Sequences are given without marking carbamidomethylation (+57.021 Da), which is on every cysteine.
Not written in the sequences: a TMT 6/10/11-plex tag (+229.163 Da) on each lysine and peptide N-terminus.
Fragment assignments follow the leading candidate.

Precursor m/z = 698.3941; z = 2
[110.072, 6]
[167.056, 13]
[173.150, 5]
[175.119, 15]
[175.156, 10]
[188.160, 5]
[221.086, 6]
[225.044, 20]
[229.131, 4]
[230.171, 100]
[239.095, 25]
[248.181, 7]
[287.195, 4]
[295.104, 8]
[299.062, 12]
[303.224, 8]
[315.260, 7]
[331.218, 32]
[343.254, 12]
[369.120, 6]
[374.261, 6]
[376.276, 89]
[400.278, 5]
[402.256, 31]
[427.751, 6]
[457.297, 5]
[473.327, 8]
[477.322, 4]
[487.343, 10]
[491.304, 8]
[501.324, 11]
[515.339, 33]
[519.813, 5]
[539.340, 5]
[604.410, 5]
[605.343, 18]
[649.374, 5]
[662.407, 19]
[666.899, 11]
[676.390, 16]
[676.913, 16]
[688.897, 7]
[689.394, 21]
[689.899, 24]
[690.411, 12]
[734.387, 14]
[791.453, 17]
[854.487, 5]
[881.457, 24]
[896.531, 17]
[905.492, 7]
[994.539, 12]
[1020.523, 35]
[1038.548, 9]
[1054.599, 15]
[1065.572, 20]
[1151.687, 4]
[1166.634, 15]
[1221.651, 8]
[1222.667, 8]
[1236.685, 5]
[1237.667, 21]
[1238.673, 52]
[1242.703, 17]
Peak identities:
- y1, 376.276
- y2, 491.304
- y3, 605.343
- y4, 734.387
- y5, 881.457
- y6, 994.539
- y7, 1065.572
- b1, 331.218
- b2, 402.256
- b3, 515.339
- b4, 662.407
- b5, 791.453
- b6, 905.492
- b7, 1020.523
- a1, 303.224
- a2, 374.261
- a3, 487.343
- prec-H2O(2+), 689.394
- whole tag, 230.171
- prec-H2O(2+) 13C, 689.899
ID: TALFENDK
Probability: 99%
Modifications: only the fixed ones; Calculated mass: 1394.7811 Da; Mass error: -5.4 ppm; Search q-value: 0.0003; Precursor neutral mass: 1394.774 Da

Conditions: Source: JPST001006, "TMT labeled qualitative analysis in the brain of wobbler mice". The sample analysed here came from Mus musculus. The study compares brain proteomes of wobbler mice, a model of amyotrophic lateral sclerosis (ALS), with wild-type littermates. Samples were TMT-labelled, pooled and fractionated at high pH; each run is one fraction of the pooled mixture. Brain proteins digested, TMT-labelled, pooled, high-pH reversed-phase fractionated; LC-MS/MS on Q Exactive. Cleavage enzyme: trypsin. MS/MS acquired on Q Exactive.